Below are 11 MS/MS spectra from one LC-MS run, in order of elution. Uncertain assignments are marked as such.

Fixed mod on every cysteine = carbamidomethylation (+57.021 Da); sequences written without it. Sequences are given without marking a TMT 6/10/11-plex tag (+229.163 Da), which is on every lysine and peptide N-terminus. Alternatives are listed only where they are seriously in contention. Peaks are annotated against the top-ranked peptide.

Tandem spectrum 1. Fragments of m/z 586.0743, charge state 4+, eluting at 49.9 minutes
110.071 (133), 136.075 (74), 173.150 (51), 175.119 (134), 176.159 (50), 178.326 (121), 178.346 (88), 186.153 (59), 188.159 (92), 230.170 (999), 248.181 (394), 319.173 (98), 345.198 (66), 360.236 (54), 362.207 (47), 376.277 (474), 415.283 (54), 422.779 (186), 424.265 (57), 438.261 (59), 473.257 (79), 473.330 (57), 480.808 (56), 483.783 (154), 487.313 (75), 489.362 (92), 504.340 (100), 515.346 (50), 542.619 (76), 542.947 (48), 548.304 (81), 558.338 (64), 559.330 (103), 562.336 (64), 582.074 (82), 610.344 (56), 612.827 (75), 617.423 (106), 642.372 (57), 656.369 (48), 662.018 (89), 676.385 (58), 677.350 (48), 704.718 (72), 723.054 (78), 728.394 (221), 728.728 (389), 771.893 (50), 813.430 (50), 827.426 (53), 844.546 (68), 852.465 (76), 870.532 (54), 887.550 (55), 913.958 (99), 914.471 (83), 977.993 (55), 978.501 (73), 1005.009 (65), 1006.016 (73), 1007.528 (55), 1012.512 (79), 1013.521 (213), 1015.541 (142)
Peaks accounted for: whole tag at 230.17, a1 at 362.21, y1 at 376.28, b3 2+ at 438.26, y2-NH3 at 487.31, y2 at 504.34, y7 2+ at 548.30, b5 2+ at 559.33, y8 2+ at 612.83, y3 at 617.42, y9 2+ at 677.35, b9 2+ at 827.43
Peptide matches:
  CKQLEEEQQALQK with a sodium ion in place of a proton (+21.982 Da); the site is not settled 90%

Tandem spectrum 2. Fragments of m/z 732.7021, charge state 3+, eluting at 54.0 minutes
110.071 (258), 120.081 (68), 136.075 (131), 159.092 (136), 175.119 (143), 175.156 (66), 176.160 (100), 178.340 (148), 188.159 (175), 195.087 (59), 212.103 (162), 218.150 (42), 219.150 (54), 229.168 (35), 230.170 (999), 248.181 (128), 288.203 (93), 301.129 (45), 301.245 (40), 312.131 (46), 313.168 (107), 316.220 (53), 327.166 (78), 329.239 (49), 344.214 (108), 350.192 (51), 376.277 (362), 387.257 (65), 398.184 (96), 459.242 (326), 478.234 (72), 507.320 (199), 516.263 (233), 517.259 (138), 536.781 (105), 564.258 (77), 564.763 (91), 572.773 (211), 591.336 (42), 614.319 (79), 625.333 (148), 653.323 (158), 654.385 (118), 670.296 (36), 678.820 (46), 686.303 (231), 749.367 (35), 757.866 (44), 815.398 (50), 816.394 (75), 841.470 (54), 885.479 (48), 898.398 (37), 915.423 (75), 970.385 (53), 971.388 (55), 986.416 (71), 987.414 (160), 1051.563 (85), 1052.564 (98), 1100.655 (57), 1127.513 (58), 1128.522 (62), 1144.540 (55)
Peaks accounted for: H immonium at 110.07, F immonium at 120.08, Y immonium at 136.08, W immonium at 159.09, whole tag at 230.17, a1 at 316.22, b4 2+ at 327.17, b1 at 344.21, y1 at 376.28, int(PNW) at 398.18, b2 at 459.24, b6-NH3 2+ at 478.23, y2 at 507.32, b3 at 516.26, b8-NH3 2+ at 564.26, b8-NH3 2+ isotope at 564.76, b8 2+ at 572.77, b4 at 653.32, y3 at 654.39, b5 at 816.39, y6 at 1051.56, y6 isotope at 1052.56, b8-NH3 at 1127.51, b8-NH3 isotope at 1128.52, b8 at 1144.54
Peptide matches:
  NDGHYRGDPNWFMK via the M+1 peak 99%
Modified residues: only the fixed ones | Formula: C93[13C]8H145N25[15N]2O26S | Bonds covered: 9 of 13 | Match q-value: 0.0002 | Order not shown by the fragments: R6-D8, P9-W11

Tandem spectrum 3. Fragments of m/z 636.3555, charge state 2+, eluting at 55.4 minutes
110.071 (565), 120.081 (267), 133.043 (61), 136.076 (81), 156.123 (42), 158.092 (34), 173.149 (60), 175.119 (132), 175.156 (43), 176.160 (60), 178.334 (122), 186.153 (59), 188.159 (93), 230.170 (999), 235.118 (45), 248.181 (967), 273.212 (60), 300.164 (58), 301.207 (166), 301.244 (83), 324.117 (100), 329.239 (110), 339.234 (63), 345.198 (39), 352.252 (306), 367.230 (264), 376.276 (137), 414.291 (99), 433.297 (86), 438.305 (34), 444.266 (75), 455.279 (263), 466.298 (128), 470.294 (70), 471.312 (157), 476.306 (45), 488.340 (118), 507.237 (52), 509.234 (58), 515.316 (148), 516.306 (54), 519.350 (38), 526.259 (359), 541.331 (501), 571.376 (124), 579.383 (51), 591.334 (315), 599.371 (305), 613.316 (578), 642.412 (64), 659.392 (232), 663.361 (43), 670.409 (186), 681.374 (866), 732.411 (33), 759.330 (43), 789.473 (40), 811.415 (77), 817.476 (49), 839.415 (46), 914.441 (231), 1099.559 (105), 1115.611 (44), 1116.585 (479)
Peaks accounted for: F immonium at 120.08, whole tag at 230.17, a1 at 301.24, b1 at 329.24, y1 at 376.28, y2 at 433.30, b2 at 476.31, b3 at 613.32, y4 at 659.39, a5 at 811.42, b5 at 839.42
Peptide matches:
  VFDPEGK and a sodium ion in place of a proton (+21.982 Da), position not fixed by the fragments 40%

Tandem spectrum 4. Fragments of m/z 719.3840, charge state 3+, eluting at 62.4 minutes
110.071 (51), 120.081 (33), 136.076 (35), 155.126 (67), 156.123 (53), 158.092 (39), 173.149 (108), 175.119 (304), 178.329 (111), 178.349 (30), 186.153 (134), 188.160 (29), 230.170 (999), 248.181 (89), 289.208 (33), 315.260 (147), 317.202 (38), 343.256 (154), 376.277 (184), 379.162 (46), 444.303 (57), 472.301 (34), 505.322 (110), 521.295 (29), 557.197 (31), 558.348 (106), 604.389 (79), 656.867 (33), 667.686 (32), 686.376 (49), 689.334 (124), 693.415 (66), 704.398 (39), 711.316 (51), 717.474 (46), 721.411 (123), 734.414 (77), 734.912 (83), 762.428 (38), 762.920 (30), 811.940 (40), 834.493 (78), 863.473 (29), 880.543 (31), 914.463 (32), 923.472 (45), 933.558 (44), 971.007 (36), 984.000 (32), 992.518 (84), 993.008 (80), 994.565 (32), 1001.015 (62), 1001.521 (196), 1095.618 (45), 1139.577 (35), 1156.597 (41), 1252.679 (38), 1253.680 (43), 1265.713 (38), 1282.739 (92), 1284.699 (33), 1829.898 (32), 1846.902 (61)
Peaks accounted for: y1-NH3 at 158.09, y1 at 175.12, whole tag at 230.17, a1 at 289.21, b1 at 317.20, b4 at 689.33, y10 2+ at 734.41, y10 2+ isotope at 734.91, b10 2+ at 811.94
Peptide matches:
  SQEDLKEQLAMVER with a sodium ion in place of a proton (+21.982 Da) (unlocalised) 40%

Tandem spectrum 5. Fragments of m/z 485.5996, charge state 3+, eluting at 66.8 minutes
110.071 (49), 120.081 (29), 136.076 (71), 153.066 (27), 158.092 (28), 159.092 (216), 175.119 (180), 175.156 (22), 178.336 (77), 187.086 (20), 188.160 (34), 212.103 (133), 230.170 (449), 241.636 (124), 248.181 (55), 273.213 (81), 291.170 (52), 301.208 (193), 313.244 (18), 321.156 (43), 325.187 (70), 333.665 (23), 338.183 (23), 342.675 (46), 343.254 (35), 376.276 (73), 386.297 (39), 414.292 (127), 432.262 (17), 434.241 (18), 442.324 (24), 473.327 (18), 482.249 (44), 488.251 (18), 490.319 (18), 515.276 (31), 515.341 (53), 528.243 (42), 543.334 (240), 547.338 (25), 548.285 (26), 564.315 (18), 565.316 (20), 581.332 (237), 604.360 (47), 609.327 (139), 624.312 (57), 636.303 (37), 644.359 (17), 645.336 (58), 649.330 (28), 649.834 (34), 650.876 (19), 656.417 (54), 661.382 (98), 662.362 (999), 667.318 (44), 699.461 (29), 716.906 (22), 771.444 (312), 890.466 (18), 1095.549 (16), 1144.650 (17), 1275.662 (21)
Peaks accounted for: Y immonium at 136.08, y1-NH3 at 158.09, y1 at 175.12, int(PN) at 212.10, whole tag at 230.17, a1 at 273.21, b1 at 301.21, y2-NH3 at 321.16, int(PNL) at 325.19, y2 at 338.18, a2 at 386.30, b2 at 414.29, y3-NH3 at 434.24, int(PNLY) at 488.25, a3 at 515.34, b3 at 543.33, y4-NH3 at 548.29, y5-NH3 at 645.34, b4 at 656.42, y5 at 662.36
Peptide matches:
  ALELDPNLYR, carrying a sodium ion in place of a proton (+21.982 Da) at an undetermined site 90%

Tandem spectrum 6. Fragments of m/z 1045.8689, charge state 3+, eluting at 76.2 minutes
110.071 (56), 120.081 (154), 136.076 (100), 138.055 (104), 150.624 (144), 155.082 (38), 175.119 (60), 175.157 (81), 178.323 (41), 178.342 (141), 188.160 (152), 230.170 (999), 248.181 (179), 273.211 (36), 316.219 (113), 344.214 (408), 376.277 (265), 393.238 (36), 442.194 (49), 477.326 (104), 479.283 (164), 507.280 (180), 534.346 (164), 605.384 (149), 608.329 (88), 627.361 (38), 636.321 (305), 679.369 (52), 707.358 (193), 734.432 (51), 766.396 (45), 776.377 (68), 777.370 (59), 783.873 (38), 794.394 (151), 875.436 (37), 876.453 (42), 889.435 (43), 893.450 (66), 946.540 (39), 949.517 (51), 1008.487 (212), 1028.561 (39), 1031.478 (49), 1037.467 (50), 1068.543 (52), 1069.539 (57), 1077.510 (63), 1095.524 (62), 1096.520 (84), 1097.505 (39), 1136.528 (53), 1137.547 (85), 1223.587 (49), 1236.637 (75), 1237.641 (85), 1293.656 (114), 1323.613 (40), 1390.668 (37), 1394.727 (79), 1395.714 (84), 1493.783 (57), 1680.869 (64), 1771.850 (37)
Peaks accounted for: -
Peptide matches: unassigned

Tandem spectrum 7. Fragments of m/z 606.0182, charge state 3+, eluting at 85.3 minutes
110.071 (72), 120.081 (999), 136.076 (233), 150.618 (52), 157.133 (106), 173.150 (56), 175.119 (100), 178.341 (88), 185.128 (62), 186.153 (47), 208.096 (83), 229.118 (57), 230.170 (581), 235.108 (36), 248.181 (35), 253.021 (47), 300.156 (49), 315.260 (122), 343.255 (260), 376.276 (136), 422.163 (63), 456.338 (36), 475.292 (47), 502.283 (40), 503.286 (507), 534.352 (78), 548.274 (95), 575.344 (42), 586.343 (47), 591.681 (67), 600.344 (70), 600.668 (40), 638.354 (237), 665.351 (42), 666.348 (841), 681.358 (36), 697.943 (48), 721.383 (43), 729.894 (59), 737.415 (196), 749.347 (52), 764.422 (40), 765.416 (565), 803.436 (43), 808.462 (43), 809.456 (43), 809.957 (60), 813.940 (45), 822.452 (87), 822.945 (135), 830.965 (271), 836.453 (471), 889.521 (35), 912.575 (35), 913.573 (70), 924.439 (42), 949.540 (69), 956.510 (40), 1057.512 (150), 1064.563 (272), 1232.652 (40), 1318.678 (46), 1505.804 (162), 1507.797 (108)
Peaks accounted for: -
Peptide matches: unknown

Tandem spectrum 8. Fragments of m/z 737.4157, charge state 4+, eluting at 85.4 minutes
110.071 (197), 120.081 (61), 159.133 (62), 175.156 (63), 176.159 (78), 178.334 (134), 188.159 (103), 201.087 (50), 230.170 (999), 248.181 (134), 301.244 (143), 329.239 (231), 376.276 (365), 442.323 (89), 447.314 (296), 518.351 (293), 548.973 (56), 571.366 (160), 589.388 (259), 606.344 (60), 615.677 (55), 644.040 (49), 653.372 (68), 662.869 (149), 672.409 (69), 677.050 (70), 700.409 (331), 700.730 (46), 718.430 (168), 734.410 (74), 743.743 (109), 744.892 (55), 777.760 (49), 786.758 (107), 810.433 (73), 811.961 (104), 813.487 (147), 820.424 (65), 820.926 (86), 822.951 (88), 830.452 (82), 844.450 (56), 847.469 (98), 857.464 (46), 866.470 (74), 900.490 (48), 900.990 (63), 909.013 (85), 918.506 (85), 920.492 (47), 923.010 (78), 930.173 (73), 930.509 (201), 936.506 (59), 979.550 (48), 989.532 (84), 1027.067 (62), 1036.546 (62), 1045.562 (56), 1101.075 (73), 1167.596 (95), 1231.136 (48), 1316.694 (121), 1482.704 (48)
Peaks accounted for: H immonium at 110.07, int(AE) at 201.09, whole tag at 230.17, a1 at 301.24, b1 at 329.24, y1 at 376.28, b2 at 442.32, y2 at 447.31, y3 at 518.35, b10 3+ at 548.97, b3 at 571.37, y4 at 589.39, b12 3+ at 615.68, b13 3+ at 653.37, a4 at 672.41, b14 3+ at 677.05, b4 at 700.41, b15 3+ at 700.73, y5 at 718.43, b16 3+ at 743.74, b17 3+ at 786.76, b18 3+ at 810.43, b5 at 813.49, y14 2+ at 820.42, y14 2+ isotope at 820.93, b10 2+ at 822.95, y6-NH3 at 830.45, y6 at 847.47, b11-H2O 2+ at 857.46, b11 2+ at 866.47, y7 at 918.51, b12 2+ at 923.01, b13 2+ at 979.55
Peptide matches:
  VLEELHKAEDSLLAAEEAAAK plus a sodium ion in place of a proton (+21.982 Da), site not determined 90%

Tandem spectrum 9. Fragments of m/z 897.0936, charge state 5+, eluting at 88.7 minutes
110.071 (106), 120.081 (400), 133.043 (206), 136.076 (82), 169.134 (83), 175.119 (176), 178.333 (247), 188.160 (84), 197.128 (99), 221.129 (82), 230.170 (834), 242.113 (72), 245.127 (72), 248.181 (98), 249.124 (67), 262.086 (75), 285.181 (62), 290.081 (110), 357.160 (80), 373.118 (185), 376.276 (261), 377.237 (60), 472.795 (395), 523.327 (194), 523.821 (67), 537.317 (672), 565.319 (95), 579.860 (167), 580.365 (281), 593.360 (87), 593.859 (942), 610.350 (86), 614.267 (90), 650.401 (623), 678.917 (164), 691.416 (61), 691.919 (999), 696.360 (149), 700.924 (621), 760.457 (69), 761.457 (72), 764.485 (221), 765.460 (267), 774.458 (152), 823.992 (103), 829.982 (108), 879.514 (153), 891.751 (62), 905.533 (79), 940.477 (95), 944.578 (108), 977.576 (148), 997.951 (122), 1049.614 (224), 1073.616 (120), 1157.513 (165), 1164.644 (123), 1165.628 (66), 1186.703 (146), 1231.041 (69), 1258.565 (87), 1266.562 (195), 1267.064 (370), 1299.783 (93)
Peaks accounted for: H immonium at 110.07, F immonium at 120.08, C(cam) immonium at 133.04, int(PV-CO) at 169.13, int(PV) at 197.13, int(TF-CO) at 221.13, whole tag at 230.17, int(TF) at 249.12, int(TC) at 262.09, int(CE) at 290.08, int(CPV) at 357.16, y1 at 376.28, b4 2+ at 472.80, b5 2+ at 537.32, y3 at 580.37, b6 2+ at 593.86, int(HKD) at 610.35, b7 2+ at 650.40, b8-H2O 2+ at 691.92, b8 2+ at 700.92, y10 2+ at 761.46, y5 at 764.49, b9-H2O 2+ at 765.46, b9 2+ at 774.46, b10 2+ at 823.99, y11 2+ at 829.98, y6 at 879.51, b4 at 944.58, y14 2+ at 977.58, y8 at 1049.61, b5 at 1073.62, y9 at 1164.64, b6 at 1186.70, b7 at 1299.78
Peptide matches:
  KIEDELITFVCETASATCPVVHKDGIDLAGFK via the M+1 peak 99%
Modified residues: only the fixed ones | Formula: C189[13C]16H331N43[15N]4O59S2 | Bonds covered: 16 of 31 | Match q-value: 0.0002 | Order not shown by the fragments: K1-D4, C11-C18, P19-V21, G25-I26, L28-A29, G30-F31

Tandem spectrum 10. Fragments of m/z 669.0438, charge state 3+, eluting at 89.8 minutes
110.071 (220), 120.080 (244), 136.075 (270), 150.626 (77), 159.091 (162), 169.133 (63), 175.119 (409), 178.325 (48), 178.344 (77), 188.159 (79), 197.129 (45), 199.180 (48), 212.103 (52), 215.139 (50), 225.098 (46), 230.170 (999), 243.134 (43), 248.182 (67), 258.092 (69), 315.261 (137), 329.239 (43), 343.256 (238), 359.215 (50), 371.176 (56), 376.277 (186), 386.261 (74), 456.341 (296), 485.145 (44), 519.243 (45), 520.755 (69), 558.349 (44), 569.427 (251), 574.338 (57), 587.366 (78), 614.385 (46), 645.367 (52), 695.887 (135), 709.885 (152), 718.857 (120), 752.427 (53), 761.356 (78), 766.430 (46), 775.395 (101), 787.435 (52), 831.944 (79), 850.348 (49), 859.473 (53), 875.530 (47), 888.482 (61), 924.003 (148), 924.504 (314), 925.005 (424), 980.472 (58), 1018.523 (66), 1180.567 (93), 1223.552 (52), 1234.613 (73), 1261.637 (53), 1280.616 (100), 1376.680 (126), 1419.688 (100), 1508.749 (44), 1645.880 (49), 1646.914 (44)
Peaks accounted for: W immonium at 159.09, y1 at 175.12, whole tag at 230.17, a1 at 315.26, b1 at 343.26, b2 at 456.34, b3 at 569.43, y4 at 587.37, y12 2+ at 718.86, y13 2+ at 775.40, y14 2+ at 831.94, y8 at 1018.52, y10-NH3 at 1223.55, y12-NH3 at 1419.69, y14-NH3 at 1645.88
Peptide matches:
  LLIPVAEGMNEIWLR + a sodium ion in place of a proton (+21.982 Da) (site open) 40%

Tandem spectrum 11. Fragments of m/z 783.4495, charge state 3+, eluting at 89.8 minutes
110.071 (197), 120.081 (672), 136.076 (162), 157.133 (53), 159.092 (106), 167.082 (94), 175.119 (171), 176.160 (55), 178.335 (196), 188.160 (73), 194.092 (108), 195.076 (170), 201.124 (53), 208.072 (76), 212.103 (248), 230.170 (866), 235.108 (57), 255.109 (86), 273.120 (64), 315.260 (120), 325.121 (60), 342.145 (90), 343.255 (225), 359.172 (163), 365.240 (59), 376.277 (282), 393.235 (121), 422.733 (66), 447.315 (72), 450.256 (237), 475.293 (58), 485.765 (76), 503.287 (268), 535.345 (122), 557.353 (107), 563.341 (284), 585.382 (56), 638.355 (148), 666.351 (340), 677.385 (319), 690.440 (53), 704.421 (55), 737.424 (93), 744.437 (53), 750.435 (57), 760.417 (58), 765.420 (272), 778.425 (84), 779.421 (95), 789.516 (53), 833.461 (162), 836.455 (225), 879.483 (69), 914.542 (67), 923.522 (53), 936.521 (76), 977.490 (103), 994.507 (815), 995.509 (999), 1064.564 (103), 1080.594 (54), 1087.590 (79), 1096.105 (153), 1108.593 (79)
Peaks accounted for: Y immonium at 136.08, y1 at 175.12, whole tag at 230.17, a1 at 315.26, b1 at 343.26, b3 at 585.38, b6 at 936.52, b7 at 1064.56
Peptide matches:
  LLETIDQLYLEYAKR plus a sodium ion in place of a proton (+21.982 Da), site not determined 25%

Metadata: Species sampled: Homo sapiens. The study screens proteins in lower extremity arteries from patients with type 2 diabetes and from non-diabetic controls to find therapeutic targets for diabetic vascular complications. Three diabetic and three control artery samples, obtained at amputation, were labelled with a 6-plex TMT and measured together in repeated injections. Sample details: material: lower extremity artery. Digestion enzyme: trypsin. Instrument = TripleTOF 5600; fragmentation = HCD.